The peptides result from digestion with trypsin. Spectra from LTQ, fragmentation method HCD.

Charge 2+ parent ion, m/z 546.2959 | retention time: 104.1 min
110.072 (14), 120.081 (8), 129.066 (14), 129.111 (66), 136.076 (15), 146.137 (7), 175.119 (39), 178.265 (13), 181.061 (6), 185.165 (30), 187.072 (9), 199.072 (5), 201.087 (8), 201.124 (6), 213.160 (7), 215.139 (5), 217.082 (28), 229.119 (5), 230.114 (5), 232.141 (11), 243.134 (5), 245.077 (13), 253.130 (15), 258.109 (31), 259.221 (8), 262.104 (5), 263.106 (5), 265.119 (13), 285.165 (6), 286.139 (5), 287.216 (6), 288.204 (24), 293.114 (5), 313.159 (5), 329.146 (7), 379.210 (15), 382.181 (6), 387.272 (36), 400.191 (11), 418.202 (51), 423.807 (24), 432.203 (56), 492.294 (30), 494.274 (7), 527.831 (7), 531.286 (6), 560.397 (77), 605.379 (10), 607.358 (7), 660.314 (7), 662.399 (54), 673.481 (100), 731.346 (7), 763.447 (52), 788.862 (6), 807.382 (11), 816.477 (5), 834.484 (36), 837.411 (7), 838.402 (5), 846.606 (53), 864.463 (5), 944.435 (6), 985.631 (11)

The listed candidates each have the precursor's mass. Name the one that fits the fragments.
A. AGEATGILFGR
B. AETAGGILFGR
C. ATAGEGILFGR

A; AGEATGILFGR.

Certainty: almost certain, 99%
Fragment assignments:
y_1+ 175.12
y_2+ 232.14
y_3+ 379.21
y_4+ 492.29
y_5+ 605.38
y_6+ 662.40
y_7+ 763.45
y_8+ 834.48
b_2+ 129.07
b_3+ 258.11
b_4+ 329.15
y_8-H2O+ 816.48
a_3+ 230.11
immonium F 120.08